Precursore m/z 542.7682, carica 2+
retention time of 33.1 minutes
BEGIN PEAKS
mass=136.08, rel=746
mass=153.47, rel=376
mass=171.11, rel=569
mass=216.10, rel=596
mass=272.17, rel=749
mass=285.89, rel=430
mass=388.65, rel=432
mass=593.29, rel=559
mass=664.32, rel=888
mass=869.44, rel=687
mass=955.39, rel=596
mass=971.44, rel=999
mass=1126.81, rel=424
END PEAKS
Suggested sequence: LGSYATSETR 0.90
Elemental formula: C45H73N13O18 | Theoretical neutral mass: 1083.5197 Da | Intensity explained: 47% | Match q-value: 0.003 | Neutral mass: 1083.522 Da | Order taken from the database: S3-Y4, A5-T6, S7-R10
Peak identities:
664.32  y6
971.44  y9 +GSY
171.11  b2 +LG
593.29  b6
136.08  Y immonium

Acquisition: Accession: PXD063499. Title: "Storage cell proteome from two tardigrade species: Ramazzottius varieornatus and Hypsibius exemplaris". Species listed for the study: Ramazzottius varieornatus and Hypsibius exemplaris. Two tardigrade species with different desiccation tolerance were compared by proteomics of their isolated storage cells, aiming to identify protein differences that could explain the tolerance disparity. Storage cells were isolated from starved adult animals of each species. Sample details: material: storage cells; treatment: starved 48 h. The digesting enzyme was trypsin. Instrument = Orbitrap Exploris 480; fragmentation = HCD.